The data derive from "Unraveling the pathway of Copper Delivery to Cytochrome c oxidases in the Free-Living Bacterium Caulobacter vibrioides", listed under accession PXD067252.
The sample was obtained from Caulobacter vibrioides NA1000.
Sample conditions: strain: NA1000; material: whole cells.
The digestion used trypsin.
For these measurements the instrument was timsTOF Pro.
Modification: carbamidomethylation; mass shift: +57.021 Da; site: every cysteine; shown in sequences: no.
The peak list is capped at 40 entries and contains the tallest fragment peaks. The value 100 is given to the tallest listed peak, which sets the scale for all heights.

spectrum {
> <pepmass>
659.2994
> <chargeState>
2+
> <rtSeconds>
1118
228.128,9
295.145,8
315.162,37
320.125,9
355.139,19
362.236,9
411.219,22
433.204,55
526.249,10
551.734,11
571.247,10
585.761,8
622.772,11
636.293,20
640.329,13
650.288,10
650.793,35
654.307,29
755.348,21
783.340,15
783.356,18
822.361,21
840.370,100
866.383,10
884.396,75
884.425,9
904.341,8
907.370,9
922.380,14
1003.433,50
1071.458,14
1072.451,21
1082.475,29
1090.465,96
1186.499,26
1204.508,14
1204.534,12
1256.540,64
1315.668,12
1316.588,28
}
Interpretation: INSYGEQDTYK
Confidence: firm
Mods: none | Molecular formula: C57H84N14O22 | Calculated monoisotopic mass: 1316.5885 Da | Share of listed intensity explained: 49% | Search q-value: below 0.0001 | Protein match: TonB-dependent outer membrane receptor (CCNA_01155, A0A0H3C8S1) | Protein's organism: Caulobacter vibrioides | Observed mass: 1316.584 Da
Peak assignments: 315.16 -> b3, 411.22 -> y3, 526.25 -> y4, 636.29 -> y5-H2O, 650.29 -> parent-H2O^2+, 654.31 -> y5, 783.36 -> y6, 822.36 -> y7-H2O, 840.37 -> y7, 907.37 -> b8, 1003.43 -> y8, 1072.45 -> y9-H2O, 1090.47 -> y9, 1186.50 -> y10-H2O, 1204.51 -> y10